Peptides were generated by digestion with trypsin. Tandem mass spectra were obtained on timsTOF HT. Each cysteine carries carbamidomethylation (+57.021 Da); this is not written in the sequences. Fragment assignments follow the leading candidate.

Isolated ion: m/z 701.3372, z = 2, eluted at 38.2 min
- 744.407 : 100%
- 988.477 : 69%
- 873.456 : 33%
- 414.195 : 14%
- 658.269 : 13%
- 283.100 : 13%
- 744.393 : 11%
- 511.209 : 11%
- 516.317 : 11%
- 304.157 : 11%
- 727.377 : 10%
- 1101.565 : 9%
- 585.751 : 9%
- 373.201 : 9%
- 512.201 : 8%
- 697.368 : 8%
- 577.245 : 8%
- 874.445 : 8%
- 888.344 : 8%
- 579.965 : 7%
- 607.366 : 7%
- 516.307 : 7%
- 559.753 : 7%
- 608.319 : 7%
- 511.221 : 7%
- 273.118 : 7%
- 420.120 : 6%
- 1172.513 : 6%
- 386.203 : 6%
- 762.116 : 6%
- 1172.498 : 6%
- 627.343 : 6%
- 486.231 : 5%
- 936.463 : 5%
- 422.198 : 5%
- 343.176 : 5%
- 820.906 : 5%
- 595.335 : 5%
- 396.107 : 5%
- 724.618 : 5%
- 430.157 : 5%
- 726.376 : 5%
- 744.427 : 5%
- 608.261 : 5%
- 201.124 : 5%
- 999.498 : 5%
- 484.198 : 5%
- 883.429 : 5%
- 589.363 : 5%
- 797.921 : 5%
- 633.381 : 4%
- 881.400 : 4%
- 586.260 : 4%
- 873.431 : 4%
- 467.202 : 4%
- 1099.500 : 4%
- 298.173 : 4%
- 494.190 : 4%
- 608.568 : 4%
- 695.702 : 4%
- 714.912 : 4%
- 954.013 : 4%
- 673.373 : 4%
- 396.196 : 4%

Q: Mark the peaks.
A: y2 +ER 304.157 | y4 +LV 516.317 | y6 +PM 744.407 | y7 +E 873.456 | y8 +D 988.477 | y9 +L 1101.565 | b4 414.195 | b6 +DE 658.269 | y3-NH3 386.203 | y6-NH3 727.377 | y8-NH3++ 486.231 | b3-H2O 283.100 | b5-H2O 511.209 | b5-NH3 512.201 | a3 273.118

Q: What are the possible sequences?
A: EGNLDEPMLVER
Posterior probability: 0.99

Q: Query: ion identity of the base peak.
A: That's y6 at m/z 744.407, in other words the last 6 residues (PMLVER), charge 1+.

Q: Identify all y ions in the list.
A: y2, y4, y6, y7, y8 and y9.

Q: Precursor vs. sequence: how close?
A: Referenced to the computed m/z of 701.3376, the error is -0.5 ppm.

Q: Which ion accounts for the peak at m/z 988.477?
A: Peak at m/z 988.477, assigned y8: the last 8 residues (DEPMLVER), charge 1+.